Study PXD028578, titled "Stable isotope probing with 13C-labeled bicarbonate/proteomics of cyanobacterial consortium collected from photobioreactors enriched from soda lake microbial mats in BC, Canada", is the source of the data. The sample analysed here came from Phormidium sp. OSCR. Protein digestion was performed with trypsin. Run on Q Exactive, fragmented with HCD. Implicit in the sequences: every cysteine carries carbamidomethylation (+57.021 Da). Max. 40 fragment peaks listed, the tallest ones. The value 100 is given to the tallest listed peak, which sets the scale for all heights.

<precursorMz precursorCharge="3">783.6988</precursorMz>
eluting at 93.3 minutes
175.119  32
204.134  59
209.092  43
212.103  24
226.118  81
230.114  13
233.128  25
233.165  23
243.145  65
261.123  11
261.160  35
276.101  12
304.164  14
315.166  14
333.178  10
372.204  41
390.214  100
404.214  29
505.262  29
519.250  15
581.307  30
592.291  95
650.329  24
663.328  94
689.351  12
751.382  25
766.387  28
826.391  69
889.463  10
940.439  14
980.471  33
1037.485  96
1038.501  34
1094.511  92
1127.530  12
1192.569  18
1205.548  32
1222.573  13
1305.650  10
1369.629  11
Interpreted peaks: 204.134 = y2, 333.178 = y3, 404.214 = y4, 505.262 = y5, 592.291 = y6, 663.328 = y7, 826.391 = y8, 940.439 = y9, 1037.485 = y10, 519.250 = y10^2, 1094.511 = y11, 1222.573 = y12, 1369.629 = y13, 243.145 = b2, 390.214 = b3, 650.329 = b5, 751.382 = b6, 980.471 = b8, 1127.530 = b9, 315.166 = y3-H2O, 1205.548 = y12-NH3, 226.118 = b2-NH3, 372.204 = b3-H2O, 212.103 = int PN, 230.114 = int TQ, 233.128 = int PY-CO, 261.123 = int PY, 276.101 = int QM(ox)
Peptide call: NKFPYTTQM(ox)QGPNYASTAEGK (very high)
Elemental formula: C102H153N27O35S
Calculated mass: 2348.0743 Da
Share of listed intensity explained: 80%
Bonds covered: 16 of 20
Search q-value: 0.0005
Neutral mass: 2348.075 Da
Order not shown by the fragments: N1-K2, P4-Y5, T7-Q8, G20-K21